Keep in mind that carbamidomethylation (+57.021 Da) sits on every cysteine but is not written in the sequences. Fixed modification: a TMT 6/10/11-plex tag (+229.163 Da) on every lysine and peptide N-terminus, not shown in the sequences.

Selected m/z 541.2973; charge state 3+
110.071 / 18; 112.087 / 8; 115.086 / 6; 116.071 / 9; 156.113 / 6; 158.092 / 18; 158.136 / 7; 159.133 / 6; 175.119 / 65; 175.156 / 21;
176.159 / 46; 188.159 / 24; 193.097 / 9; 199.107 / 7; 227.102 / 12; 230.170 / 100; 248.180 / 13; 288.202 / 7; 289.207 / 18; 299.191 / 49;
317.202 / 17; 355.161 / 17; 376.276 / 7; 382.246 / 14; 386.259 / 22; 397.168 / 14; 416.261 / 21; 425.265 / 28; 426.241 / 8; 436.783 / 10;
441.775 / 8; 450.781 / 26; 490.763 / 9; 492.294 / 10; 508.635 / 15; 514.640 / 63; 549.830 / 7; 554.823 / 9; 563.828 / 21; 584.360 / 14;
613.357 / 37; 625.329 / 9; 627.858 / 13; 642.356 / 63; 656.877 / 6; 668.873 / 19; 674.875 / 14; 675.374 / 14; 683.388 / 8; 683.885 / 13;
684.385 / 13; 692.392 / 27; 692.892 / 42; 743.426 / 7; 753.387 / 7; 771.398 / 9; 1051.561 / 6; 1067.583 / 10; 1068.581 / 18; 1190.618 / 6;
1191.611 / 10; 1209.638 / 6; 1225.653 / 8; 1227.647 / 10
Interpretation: S(ph)PKEPEQLR
Est. probability: 0.99
Modified residues: phosphorylation on S1
Calculated mass: 1620.8642 Da
Error: +3.6 ppm
Observed mass: 1620.870 Da
Termini: one end was not made by the enzyme
Residues the ladder does not order: P2-K3, P5-E6
Peak identities: imm(R-NH3) = 112.087, y_1-NH3+ = 158.092, y_1+ = 175.119, cleaved tag = 230.170, y_2+ = 288.202, int. PEQ = 355.161, b_1+ = 397.168, y_3+ = 416.261, b_3++ = 426.241, b_4-H3PO4++ = 441.775, b_4++ = 490.763, precursor-H3PO4+++ = 508.635, b_6-H3PO4++ = 554.823, int. PKE = 584.360, y_8++ = 613.357, y_5-NH3+ = 625.329, y_5+ = 642.356, y_6-H2O+ = 753.387, y_6+ = 771.398

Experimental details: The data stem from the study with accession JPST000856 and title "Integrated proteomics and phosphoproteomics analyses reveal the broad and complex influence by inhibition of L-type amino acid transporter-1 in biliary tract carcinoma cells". This one is from Homo sapiens. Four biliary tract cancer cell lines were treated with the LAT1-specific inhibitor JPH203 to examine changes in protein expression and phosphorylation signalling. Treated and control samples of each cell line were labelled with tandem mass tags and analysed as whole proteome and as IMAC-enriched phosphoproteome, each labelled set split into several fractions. Recorded for this sample: strain: KKU-213; material: biliary tract cancer cells; extract: IMAC phosphopeptide enrichment. Protein digestion was performed with trypsin. The instrument used was Q Exactive.